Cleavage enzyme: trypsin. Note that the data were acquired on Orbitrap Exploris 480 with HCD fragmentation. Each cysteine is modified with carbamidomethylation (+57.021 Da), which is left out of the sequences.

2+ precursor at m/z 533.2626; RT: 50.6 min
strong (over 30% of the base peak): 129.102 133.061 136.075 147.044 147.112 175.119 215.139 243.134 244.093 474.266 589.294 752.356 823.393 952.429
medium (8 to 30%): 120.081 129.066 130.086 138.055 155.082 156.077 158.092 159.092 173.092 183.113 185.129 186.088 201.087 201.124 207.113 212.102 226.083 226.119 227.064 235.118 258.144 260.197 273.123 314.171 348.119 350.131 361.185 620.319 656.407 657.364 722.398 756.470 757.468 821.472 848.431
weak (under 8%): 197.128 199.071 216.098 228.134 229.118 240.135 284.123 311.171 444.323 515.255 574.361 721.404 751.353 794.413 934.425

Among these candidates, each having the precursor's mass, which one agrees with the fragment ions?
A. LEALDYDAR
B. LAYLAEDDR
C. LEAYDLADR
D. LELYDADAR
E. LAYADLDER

C: LEAYDLADR. Matched b and y ion counts: 7 for A, 3 for B, 9 for C, 5 for D and 3 for E.

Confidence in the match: 99%
Fragment ions:
- y1, 175.119
- y3, 361.185
- y4, 474.266
- y5, 589.294
- y6, 752.356
- y7, 823.393
- y8, 952.429
- b2, 243.134
- b3, 314.171
- y1-NH3, 158.092
- y8-H2O, 934.425
- a2, 215.139
- EA-CO internal, 173.092
- LA internal, 185.129
- EA internal, 201.087
- DL-CO internal, 201.124
- DL internal, 229.118
- Imm-Y, 136.075